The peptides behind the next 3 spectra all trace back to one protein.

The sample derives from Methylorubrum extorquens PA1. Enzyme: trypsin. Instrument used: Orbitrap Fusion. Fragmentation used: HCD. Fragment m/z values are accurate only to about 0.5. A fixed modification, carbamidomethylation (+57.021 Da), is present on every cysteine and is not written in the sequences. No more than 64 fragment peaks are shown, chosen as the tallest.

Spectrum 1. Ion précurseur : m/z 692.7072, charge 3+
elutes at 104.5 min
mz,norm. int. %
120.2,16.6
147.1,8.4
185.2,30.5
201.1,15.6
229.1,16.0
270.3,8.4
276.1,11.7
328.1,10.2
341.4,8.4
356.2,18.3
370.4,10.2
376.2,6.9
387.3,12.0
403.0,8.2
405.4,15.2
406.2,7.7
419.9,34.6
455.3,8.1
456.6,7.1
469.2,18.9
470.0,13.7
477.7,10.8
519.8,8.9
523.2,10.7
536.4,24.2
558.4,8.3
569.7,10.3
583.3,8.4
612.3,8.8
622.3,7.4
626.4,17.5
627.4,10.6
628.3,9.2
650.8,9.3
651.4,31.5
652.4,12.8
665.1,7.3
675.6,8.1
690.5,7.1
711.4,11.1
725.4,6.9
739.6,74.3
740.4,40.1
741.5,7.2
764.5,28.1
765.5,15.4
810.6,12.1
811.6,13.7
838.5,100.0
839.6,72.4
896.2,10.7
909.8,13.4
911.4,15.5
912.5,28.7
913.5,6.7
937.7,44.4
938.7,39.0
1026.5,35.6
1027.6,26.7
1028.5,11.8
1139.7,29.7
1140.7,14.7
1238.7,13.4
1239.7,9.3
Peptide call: LRDLAGLVVIDFIDMEEK (99%)
Peak labels:
  838.5 b8
  739.6 b7
  937.7 b9
  740.4 b7 M+1
  1026.5 y8
  419.9 b8²⁺
  651.4 y5
  1139.7 y9
  764.5 y6
  1027.6 y8 M+1
  536.4 y4
  626.4 b6
  120.2 immonium F
  911.4 y7
  765.5 y6 M+1
  405.4 y3
  1140.7 y9 M+1
  1238.7 y10
  652.4 y5 M+1
  810.6 a8
  387.3 y3-H2O
  276.1 y2
  370.4 b7²⁺
  1239.7 y10 M+1
  270.3 b2
  147.1 y1
  583.3 b11²⁺
  456.6 y7²⁺

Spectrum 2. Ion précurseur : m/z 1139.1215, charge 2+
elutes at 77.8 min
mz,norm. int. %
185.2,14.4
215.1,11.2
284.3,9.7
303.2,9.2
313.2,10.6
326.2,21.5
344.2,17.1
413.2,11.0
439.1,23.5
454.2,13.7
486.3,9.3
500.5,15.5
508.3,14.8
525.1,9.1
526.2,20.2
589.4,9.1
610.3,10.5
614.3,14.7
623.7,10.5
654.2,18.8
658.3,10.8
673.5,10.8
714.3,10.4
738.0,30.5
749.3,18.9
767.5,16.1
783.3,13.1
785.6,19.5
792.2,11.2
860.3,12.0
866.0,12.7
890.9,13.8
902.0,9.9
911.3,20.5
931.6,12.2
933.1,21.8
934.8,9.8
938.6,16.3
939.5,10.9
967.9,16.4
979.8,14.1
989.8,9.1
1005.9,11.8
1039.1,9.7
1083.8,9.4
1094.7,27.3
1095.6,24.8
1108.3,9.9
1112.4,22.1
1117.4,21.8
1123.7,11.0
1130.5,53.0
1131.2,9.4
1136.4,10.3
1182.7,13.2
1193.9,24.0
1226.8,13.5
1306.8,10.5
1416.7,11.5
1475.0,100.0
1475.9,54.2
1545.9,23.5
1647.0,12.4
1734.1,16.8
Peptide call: ELTLSSTAPALVYEEGSLIKR (99%)
Peak labels:
  1475.0 y13
  1130.5 precursor-H2O²⁺
  738.0 y13²⁺
  1094.7 y9
  1193.9 y10
  1545.9 y14
  326.2 b3-H2O
  911.3 y17²⁺
  785.6 y7-NH3 or b8-H2O
  654.2 y11²⁺
  344.2 b3
  1734.1 y16
  967.9 y18²⁺
  1647.0 y15
  931.6 y8
  673.5 y6
  1306.8 y11

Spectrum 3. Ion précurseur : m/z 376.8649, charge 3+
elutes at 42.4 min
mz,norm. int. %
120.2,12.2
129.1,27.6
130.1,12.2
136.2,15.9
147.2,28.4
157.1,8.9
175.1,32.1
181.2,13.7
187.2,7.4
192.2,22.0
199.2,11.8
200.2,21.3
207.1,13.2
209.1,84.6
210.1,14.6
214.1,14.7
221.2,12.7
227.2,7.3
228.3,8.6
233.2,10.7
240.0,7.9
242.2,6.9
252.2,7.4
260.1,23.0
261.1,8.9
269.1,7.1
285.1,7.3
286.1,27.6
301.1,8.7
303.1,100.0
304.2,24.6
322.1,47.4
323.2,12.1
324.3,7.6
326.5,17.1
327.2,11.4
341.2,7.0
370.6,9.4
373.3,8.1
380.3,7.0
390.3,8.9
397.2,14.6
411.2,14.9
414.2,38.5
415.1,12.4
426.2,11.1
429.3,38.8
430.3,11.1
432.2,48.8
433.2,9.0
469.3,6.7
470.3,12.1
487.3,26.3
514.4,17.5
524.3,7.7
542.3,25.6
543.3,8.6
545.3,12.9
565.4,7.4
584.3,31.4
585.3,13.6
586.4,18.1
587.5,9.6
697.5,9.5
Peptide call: AHLFDLEQR (99%)
Peak labels:
  303.1 y2
  209.1 b2
  432.2 y3
  322.1 b3
  414.2 b7²⁺ or y3-H2O
  175.1 y1
  584.3 b5
  286.1 y2-NH3
  585.3 b5 M+1
  545.3 y4
  433.2 y3 M+1
  157.1 y1-H2O
  285.1 y2-H2O
  469.3 b4

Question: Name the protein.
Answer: Ribonuclease E (rne, A0AAX3WBP7).

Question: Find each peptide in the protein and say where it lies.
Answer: ELTLSSTAPALVYEEGSLIKR (465-485), LRDLAGLVVIDFIDMEEK (604-621), AHLFDLEQR (725-733).

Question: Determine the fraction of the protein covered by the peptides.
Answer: Sequence coverage is 5% (48 of 1049 residues).